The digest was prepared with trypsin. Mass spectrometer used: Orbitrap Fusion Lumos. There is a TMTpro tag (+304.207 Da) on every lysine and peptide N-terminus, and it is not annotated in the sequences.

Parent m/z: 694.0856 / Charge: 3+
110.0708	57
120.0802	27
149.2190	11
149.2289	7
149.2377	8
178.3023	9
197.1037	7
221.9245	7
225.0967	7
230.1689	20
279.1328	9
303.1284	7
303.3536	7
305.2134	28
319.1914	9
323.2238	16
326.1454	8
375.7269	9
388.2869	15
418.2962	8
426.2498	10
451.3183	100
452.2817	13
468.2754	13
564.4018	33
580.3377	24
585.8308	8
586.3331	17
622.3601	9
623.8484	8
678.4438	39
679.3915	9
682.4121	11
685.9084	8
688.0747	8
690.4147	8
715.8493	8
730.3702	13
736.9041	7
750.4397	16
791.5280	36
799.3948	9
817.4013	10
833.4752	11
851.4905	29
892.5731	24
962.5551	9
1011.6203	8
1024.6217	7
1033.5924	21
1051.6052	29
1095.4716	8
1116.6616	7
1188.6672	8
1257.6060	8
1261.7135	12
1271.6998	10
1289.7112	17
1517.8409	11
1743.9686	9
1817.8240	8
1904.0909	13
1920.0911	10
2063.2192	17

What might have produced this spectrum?
  FQLGTLSHTLNIK (high)

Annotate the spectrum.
{"110.0708": "Imm-H", "120.0802": "Imm-F", "197.1037": "internal-SH-CO", "225.0967": "internal-SH", "305.2134": "tag ion", "326.1454": "internal-SHT", "451.3183": "y1", "452.2817": "b1", "564.4018": "y2", "580.3377": "b2", "585.8308": "b8-H2O^2", "678.4438": "y3", "688.0747": "precursor-H2O^3", "750.4397": "b4", "791.5280": "y4", "833.4752": "b5-H2O", "851.4905": "b5", "892.5731": "y5", "1011.6203": "y6-H2O", "1033.5924": "b7-H2O", "1051.6052": "b7", "1116.6616": "y7", "1188.6672": "b8", "1261.7135": "a9", "1271.6998": "b9-H2O", "1289.7112": "b9"}